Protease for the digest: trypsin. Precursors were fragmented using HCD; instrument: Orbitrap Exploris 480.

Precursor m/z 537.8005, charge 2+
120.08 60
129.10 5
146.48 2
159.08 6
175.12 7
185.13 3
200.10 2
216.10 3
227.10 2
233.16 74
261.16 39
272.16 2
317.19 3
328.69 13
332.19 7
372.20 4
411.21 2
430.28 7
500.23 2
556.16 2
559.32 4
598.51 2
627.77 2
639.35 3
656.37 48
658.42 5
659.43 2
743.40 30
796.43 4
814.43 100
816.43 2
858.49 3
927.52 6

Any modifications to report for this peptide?
Nope.

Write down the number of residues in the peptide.
It has 10 residues.

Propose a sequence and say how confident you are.
FLASPEIAAR (prob. 99%)

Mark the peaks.
* 120.08 = Imm-F
* 159.08 = AS internal
* 175.12 = y1
* 185.13 = LA internal
* 227.10 = PE internal
* 233.16 = a2
* 261.16 = b2
* 272.16 = LAS internal
* 317.19 = y3
* 328.69 = y6^2
* 332.19 = b3
* 372.20 = y7^2
* 430.28 = y4
* 559.32 = y5
* 639.35 = y6-NH3
* 656.37 = y6
* 743.40 = y7
* 796.43 = y8-H2O
* 814.43 = y8
* 927.52 = y9

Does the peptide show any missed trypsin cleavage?
None.

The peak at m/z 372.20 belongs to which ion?
m/z 372.20 = y7^2; the last 7 residues (SPEIAAR), charge 2+.

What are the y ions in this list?
y1, y3, y4, y5, y6, y7, y8 and y9.

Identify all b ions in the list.
b2 and b3.